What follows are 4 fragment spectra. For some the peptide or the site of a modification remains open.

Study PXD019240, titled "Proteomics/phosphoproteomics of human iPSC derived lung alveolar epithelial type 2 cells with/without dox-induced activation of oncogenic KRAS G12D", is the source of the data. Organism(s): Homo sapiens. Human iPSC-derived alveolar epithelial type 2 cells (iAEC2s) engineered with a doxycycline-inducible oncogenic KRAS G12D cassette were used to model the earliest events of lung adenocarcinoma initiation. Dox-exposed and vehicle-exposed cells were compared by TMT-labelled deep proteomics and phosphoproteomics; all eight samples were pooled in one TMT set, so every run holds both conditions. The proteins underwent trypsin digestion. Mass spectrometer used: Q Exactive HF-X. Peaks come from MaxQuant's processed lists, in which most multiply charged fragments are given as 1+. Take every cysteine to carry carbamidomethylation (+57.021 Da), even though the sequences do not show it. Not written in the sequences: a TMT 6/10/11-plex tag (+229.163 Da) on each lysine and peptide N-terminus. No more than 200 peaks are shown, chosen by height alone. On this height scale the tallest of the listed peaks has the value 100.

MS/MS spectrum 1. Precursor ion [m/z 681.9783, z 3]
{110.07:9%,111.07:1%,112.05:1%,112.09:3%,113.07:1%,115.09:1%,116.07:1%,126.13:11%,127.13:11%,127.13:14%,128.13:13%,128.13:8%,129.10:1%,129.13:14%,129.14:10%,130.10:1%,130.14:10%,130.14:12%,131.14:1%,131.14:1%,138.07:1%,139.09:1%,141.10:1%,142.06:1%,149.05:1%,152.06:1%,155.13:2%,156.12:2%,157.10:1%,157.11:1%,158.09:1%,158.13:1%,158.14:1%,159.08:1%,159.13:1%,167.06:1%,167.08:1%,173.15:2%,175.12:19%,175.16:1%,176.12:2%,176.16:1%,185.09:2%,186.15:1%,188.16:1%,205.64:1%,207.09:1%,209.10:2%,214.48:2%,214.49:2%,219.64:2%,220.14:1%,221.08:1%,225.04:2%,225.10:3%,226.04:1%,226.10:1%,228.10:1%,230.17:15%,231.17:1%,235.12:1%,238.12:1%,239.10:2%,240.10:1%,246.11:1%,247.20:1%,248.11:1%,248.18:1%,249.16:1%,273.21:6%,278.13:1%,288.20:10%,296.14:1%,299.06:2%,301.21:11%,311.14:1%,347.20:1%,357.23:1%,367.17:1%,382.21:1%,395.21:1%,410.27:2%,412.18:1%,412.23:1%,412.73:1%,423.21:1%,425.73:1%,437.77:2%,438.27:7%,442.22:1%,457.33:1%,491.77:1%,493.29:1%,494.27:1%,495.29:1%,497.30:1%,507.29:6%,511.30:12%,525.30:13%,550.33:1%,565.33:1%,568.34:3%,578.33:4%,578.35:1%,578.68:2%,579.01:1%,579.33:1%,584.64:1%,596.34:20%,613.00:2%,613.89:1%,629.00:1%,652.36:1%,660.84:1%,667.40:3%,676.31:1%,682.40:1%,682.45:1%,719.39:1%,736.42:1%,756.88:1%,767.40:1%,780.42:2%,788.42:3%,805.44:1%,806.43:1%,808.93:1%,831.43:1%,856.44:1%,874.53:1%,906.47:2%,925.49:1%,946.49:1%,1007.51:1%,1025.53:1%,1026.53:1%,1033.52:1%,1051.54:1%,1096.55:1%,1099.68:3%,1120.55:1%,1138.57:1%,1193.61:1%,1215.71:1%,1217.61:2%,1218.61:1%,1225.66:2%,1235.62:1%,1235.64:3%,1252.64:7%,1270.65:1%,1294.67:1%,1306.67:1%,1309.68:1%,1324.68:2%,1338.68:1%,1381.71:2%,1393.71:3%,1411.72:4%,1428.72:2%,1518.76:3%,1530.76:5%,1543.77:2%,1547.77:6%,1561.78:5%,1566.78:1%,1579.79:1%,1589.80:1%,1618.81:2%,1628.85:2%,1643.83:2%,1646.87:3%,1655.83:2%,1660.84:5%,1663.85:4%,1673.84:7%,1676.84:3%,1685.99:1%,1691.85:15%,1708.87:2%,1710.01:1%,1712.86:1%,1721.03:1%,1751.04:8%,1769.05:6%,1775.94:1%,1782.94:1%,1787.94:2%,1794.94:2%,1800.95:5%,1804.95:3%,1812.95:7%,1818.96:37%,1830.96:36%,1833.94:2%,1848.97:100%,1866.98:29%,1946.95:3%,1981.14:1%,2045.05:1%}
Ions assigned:
mz,ion
175.12,y1 +R
288.20,y2 +I
301.21,b1 +A
438.27,b2 +H
219.64,b2(2+)
525.30,b3 +S
596.34,b4 +A
347.20,b5(2+) +P
780.42,b6 +S
1025.53,b9 +SGT
157.11,y1-H2O
158.09,y1-NH3
357.23,y3-H3PO4
511.30,y5-H3PO4
296.14,y5-H2O(2+)
667.40,y6-H3PO4
507.29,b3-H2O
578.33,b4-H2O
906.47,b8-H2O
1007.51,b9-H2O
273.21,a1
410.27,a2
497.30,a3
568.34,a4
228.10,internal SGT-H2O
246.11,internal SGT
110.07,H immonium
112.09,R-NH3 immonium
230.17,intact tag
126.13,reporter
127.13,reporter
127.13,reporter
128.13,reporter
128.13,reporter
129.13,reporter
129.14,reporter
130.14,reporter
130.14,reporter
131.14,reporter
131.14,reporter
111.07,H immonium 13C
176.12,y1 13C
220.14,b2(2+) 13C
231.17,intact tag 13C
1026.53,b9 13C
Leading candidate: AHSAPSSGTSS(+79.97)RPGS(+79.97)IR
Confidence in the match: 0.30
Lower-ranked matches: AHSAPSS(+79.97)GTSSRPGS(+79.97)IR, probability 0.25; AHSAPSSGTS(+79.97)SRPGS(+79.97)IR, probability 0.20; AHSAPSSGT(+79.97)SSRPGS(+79.97)IR, probability 0.10
These differ only in where the modification sits.
Protein match: Kinesin-like protein KIFC3 (KIFC3, Q9BVG8); Residues: 803-819; Organism: Homo sapiens; Measured neutral mass: 2042.913 Da

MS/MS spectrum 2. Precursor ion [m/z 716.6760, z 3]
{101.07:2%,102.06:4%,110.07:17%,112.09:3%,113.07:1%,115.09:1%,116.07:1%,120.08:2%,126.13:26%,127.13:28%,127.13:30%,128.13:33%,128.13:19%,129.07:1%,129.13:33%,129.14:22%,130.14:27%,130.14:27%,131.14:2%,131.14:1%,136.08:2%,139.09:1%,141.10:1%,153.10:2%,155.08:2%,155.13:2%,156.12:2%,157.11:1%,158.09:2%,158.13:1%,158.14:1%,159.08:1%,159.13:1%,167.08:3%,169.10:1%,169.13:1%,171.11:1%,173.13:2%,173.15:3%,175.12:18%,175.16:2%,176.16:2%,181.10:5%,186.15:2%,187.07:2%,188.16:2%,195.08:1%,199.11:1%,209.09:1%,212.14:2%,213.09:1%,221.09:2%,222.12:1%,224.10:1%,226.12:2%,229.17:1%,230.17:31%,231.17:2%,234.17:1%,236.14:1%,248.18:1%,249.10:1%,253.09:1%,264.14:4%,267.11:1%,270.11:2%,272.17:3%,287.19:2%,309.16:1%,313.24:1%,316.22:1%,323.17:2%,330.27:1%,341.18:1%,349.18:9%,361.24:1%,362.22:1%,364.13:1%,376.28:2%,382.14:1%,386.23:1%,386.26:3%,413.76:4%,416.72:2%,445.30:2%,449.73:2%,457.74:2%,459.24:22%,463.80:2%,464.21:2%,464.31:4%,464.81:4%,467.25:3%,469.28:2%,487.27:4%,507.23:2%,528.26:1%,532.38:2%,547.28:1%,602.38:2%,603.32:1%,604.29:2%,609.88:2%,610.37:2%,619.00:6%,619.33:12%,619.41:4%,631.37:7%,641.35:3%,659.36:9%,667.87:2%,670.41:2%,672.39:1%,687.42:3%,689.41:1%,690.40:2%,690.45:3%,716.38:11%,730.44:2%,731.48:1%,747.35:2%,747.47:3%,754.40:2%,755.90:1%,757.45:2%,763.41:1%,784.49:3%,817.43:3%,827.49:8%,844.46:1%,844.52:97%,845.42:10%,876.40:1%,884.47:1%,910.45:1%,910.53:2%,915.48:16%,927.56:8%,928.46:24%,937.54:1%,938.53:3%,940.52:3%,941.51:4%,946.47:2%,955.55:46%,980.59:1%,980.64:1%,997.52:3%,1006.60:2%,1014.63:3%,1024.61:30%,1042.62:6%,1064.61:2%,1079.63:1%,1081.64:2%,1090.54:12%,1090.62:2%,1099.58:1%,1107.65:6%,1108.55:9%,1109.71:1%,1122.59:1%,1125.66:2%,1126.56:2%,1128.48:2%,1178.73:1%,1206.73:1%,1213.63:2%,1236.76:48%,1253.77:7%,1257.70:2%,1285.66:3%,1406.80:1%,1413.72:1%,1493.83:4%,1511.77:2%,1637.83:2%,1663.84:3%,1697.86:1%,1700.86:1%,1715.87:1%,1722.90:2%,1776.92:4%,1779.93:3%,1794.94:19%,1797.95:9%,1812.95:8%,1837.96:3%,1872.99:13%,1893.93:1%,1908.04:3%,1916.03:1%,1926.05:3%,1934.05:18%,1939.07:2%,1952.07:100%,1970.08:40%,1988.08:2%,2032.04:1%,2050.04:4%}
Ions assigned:
mz,ion
175.12,y1 +R
532.38,y2 +K
619.41,y3 +S
690.45,y4 +A
747.47,y5 +G
844.52,y6 +P
1122.59,y8 +PT(+79.97)
287.19,b1 +G
459.24,b3 +GD
659.36,b5 +SI
845.42,b7 +GE
157.11,y1-H2O
158.09,y1-NH3
602.38,y3-NH3
730.44,y5-NH3
827.49,y6-NH3
413.76,y6-H2O(2+)
927.56,y7-H3PO4
1024.61,y8-H3PO4
603.32,y9-H3PO4(2+)
528.26,b4-H2O
641.35,b5-H2O
928.46,b8-H3PO4
316.22,a2
631.37,a5
817.43,a7
226.12,internal PGA
670.41,internal PGASK
102.06,E immonium
112.09,R-NH3 immonium
230.17,intact tag
126.13,reporter
127.13,reporter
127.13,reporter
128.13,reporter
128.13,reporter
129.13,reporter
129.14,reporter
130.14,reporter
130.14,reporter
131.14,reporter
131.14,reporter
231.17,intact tag 13C
Leading candidate: GGDSIGET(+79.97)PT(+79.97)PGASKR
Confidence in the match: 0.98
Mods: phosphorylation on T8 and phosphorylation on T10; Chemical formula: C78[13C]8H146N22[15N]2O35P2; Protein match: Splicing factor 3B subunit 1 (SF3B1, O75533); Residues: 319-334; Organism: Homo sapiens; Measured neutral mass: 2147.006 Da

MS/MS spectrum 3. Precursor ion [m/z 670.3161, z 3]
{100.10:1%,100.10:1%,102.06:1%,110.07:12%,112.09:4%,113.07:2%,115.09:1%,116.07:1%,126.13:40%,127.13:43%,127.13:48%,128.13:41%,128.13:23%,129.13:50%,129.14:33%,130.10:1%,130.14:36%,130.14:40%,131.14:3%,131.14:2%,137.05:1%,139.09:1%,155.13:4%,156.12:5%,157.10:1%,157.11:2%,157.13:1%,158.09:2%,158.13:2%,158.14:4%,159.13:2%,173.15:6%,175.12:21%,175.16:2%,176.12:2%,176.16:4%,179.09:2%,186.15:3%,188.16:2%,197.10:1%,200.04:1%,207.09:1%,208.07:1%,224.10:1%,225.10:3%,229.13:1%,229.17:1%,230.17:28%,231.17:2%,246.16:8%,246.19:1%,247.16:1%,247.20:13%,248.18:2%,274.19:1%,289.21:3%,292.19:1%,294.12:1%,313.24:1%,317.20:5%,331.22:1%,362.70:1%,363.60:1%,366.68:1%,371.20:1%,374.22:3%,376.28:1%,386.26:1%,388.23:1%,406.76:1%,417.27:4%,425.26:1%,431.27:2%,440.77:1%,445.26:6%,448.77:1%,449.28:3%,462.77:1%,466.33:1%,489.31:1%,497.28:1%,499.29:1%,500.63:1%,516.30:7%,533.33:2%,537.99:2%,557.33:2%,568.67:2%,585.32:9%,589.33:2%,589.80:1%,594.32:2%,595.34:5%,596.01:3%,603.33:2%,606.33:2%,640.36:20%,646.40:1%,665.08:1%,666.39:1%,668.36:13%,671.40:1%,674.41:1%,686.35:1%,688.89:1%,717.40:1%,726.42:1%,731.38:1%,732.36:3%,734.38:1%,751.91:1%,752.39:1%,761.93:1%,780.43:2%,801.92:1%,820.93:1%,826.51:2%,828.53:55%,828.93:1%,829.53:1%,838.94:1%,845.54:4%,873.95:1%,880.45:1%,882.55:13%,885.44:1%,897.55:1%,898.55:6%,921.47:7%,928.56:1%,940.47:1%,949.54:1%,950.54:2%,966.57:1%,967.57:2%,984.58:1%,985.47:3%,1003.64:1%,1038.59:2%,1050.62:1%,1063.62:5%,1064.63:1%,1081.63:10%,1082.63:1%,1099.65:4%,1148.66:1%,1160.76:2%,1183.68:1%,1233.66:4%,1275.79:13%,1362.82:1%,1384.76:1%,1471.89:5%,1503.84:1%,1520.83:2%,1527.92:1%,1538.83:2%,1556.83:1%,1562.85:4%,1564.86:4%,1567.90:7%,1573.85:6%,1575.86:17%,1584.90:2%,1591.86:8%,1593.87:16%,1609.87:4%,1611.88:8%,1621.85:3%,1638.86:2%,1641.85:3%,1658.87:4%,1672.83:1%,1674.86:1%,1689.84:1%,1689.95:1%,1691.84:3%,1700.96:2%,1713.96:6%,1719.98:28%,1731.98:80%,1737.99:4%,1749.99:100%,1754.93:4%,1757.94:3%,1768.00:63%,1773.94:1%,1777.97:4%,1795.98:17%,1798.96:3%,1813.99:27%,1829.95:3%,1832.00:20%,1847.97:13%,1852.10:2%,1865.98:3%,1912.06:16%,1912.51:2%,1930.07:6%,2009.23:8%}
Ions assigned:
mz,ion
175.12,y1 +R
246.16,y2 +A
374.22,y3 +Q
828.53,y5 +PK
317.20,b1 +S
445.26,b3 +GA
516.30,b4 +A
157.11,y1-H2O
158.09,y1-NH3
229.13,y2-NH3
897.55,y6-H3PO4
449.28,y6-H3PO4(2+)
984.58,y7-H3PO4
1081.63,y8-H3PO4
585.32,b5-H3PO4
732.36,b6-H3PO4
289.21,a1
417.27,a3
112.09,R-NH3 immonium
230.17,intact tag
126.13,reporter
127.13,reporter
127.13,reporter
128.13,reporter
128.13,reporter
129.13,reporter
129.14,reporter
130.14,reporter
130.14,reporter
131.14,reporter
131.14,reporter
176.12,y1 13C
231.17,intact tag 13C
247.16,y2 13C
829.53,y5 13C
1082.63,y8-H3PO4 13C
Leading candidate: SGAAS(+79.97)M(+15.99)PSS(+79.97)PKQAR
Confidence in the match: 0.80
Lower-ranked matches: SGAASM(+15.99)PS(+79.97)S(+79.97)PKQAR, probability 0.15
These differ only in where the modification sits.
Protein match: Pleckstrin homology-like domain family B member 2 (PHLDB2, Q86SQ0); Residues: 196-209; Organism: Homo sapiens; Measured neutral mass: 2007.926 Da

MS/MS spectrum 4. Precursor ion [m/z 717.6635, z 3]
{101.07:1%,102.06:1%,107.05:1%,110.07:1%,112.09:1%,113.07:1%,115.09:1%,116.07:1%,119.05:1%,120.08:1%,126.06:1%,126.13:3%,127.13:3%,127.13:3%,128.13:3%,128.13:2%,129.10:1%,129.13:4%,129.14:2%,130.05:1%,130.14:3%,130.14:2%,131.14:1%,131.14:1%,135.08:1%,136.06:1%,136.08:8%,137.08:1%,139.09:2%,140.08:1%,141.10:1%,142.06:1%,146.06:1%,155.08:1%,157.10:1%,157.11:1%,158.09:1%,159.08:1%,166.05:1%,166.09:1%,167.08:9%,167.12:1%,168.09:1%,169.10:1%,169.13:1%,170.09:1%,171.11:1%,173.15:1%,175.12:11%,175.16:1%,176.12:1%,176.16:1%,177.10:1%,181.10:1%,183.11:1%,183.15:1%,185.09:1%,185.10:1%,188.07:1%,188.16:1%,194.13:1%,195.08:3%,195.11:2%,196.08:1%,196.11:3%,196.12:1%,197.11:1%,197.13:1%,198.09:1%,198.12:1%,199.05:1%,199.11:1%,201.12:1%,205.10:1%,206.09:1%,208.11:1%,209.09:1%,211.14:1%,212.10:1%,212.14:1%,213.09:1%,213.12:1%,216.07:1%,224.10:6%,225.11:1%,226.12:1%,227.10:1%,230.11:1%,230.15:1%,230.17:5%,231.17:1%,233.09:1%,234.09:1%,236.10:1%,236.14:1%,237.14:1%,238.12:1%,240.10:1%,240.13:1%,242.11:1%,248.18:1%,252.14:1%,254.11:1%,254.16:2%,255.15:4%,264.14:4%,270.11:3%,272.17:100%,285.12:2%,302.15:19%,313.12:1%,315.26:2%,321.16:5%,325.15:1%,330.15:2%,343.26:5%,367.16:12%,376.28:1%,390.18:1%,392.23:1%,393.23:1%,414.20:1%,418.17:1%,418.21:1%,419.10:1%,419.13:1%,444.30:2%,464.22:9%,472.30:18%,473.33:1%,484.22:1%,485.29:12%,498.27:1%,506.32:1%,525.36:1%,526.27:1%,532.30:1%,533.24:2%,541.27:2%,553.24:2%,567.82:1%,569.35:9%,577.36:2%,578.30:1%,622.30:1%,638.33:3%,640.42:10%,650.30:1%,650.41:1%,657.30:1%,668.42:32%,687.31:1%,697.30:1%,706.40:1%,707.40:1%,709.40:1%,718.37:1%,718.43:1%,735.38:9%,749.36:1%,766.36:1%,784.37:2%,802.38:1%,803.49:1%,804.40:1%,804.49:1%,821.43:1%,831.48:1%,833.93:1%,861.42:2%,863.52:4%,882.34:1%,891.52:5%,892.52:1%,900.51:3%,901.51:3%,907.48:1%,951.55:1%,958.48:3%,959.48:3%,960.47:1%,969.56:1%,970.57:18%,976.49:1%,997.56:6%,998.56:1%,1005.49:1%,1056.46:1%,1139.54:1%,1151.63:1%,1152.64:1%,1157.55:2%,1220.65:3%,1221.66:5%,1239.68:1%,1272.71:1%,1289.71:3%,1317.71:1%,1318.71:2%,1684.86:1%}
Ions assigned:
mz,ion
175.12,y1 +R
272.17,y2 +P
541.27,y5 +PGD
638.33,y6 +P
735.38,y7 +P
1056.46,y10 +PGS(+79.97)
343.26,b1 +L
472.30,b2 +E
569.35,b3 +P
668.42,b4 +V
831.48,b5 +Y
157.11,y1-H2O
158.09,y1-NH3
254.16,y2-H2O
255.15,y2-NH3
804.40,y8-H3PO4
861.42,y9-H3PO4
958.48,y10-H3PO4
650.41,b4-H2O
900.51,b6-H3PO4
997.56,b7-H3PO4
1151.63,b9-H3PO4
315.26,a1
444.30,a2
640.42,a4
803.49,a5
155.08,internal PG
167.12,internal PP-CO
169.13,internal PV-CO
185.09,internal DP-CO
195.11,internal PP
197.13,internal PV
199.11,internal EP-CO
209.09,internal EP-H2O
213.09,internal DP
227.10,internal EP
252.14,internal PPG
270.11,internal PGD
367.16,internal PPGD
419.13,internal S(+79.97)PPG
464.22,internal PPPGD
102.06,E immonium
112.09,R-NH3 immonium
136.08,Y immonium
230.17,intact tag
126.13,reporter
127.13,reporter
127.13,reporter
128.13,reporter
128.13,reporter
129.13,reporter
129.14,reporter
130.14,reporter
130.14,reporter
131.14,reporter
131.14,reporter
137.08,Y immonium 13C
176.12,y1 13C
196.12,internal PP 13C
231.17,intact tag 13C
998.56,b7-H3PO4 13C
Leading candidate: LEPVYS(+79.97)PPGS(+79.97)PPPGDPR
Confidence in the match: 0.99
Mods: phosphorylation on S6 and phosphorylation on S10; Chemical formula: C88[13C]4H142N21[15N]O33P2; Protein match: Ribosomal protein S6 kinase alpha-4 (RPS6KA4, O75676); Residues: 338-354; Organism: Homo sapiens; Measured neutral mass: 2149.969 Da